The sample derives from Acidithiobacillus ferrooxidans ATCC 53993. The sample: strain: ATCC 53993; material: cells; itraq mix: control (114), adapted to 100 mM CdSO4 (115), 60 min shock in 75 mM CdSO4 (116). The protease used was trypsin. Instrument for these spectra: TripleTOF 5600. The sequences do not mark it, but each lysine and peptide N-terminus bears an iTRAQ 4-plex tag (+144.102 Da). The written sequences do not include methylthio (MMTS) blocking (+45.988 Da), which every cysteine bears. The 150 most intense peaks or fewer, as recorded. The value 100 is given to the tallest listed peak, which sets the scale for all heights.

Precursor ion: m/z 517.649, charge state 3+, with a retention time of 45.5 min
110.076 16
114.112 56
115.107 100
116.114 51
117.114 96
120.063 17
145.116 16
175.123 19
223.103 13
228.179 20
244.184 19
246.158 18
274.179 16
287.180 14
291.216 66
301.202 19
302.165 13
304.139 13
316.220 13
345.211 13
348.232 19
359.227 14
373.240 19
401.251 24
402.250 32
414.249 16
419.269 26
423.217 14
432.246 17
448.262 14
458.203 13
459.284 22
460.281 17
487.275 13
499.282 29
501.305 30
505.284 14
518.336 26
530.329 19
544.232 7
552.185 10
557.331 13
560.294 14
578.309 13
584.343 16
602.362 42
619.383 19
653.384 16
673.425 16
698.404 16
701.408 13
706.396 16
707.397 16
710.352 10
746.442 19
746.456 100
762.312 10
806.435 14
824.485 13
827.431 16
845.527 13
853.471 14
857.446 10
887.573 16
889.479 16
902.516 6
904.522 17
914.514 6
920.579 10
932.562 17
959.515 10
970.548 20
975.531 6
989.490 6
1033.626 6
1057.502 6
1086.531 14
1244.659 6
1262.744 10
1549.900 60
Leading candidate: TIKDVSTVQK
Chance of being right: 99%
Other candidates: none in contention
Calculated mass: 1549.9405 Da; Explained intensity: 41%; Bonds covered: 8 of 9; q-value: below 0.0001; Protein: Uncharacterized protein (DN052_10645, A0A2W1K353); Observed mass: 1549.925 Da
Peak labels: reporter ion at 114.112 | reporter ion at 115.107 | reporter ion at 116.114 | reporter ion at 117.114 | b1 at 246.158 | y1 at 291.216 | b3++ at 316.220 | y2-NH3 at 402.250 | y2 at 419.269 | y3-NH3 at 501.305 | y4-NH3 at 602.362 | y4 at 619.383 | b4 at 746.456 | b5 at 845.527 | y7-H2O at 902.516 | b6 at 932.562 | b7 at 1033.626